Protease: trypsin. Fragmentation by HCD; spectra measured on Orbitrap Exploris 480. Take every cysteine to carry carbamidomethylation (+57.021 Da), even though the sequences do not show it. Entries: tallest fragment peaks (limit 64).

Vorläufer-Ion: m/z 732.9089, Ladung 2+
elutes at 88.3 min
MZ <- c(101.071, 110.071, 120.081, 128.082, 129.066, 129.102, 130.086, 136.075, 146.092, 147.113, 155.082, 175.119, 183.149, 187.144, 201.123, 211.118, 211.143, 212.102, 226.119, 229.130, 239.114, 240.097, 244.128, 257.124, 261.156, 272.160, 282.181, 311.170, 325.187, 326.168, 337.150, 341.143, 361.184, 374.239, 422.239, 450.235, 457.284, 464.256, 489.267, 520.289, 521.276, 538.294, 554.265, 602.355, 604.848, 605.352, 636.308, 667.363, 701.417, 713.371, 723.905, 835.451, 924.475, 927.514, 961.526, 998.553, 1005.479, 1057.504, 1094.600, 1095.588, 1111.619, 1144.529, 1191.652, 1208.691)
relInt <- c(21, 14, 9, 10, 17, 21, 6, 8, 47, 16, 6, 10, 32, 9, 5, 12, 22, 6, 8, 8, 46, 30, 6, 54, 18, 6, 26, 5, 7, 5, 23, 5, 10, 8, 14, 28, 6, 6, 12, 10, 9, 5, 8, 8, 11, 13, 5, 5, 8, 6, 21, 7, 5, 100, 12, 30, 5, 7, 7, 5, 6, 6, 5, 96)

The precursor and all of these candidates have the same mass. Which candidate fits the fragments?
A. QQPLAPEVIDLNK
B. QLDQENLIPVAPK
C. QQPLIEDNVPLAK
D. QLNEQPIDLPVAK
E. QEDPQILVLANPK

A - QQPLAPEVIDLNK. Counting the matched b and y ions gives 13 for A, 1 for B, 6 for C, 1 for D and 1 for E.

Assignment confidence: 99%
Explained peaks: y8 927.514; y11 1208.691; b2 257.124; b2-H2O 239.114; internal PL-CO 183.149; y9 998.553; b2-NH3 240.097; b4-NH3 450.235; internal PLA 282.181; b3-NH3 337.150; internal PL 211.143; a1 101.071; p-H2O^2 723.905; y1-H2O 129.102; y2 261.156; y1 147.113; y11^2 M+1 605.352; y4 489.267; y11^2 604.848; b5-H2O 520.289; b5-NH3 521.276; y5 602.355; internal QP 226.119; a2 229.130; y3 374.239; y6 701.417; y10-NH3 1094.600; y1-NH3 130.086; y8^2 464.256; y2-NH3 244.128; b5 538.294; y11-NH3 1191.652; internal PEVIDL 667.363; internal PEV 326.168